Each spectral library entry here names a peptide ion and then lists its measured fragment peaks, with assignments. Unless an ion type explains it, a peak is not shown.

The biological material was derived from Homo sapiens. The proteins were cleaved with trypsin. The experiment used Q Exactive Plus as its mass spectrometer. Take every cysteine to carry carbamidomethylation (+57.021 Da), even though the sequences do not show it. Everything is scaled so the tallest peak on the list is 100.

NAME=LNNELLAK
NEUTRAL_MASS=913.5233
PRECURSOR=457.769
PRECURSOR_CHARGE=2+
Peak m/z,Relative intensity %,annotation
129.102,68,y(1)-H2O+
130.085,36,y(1)-NH3+
147.112,58,y(1)+
200.140,19,a(2)+
211.106,34,b(2)-NH3+
218.149,56,y(2)+
228.134,36,b(2)+
229.092,14,int. NN
244.093,30,int. NE
331.233,51,y(3)+
357.175,57,int. NEL
358.135,23,int. NNE
444.317,41,y(4)+
454.192,26,b(4)-NH3+
471.218,23,b(4)+
573.359,19,y(5)+
687.400,77,y(6)+
784.419,46,y(7)-NH3+
801.444,100,y(7)+
Conf.: 99%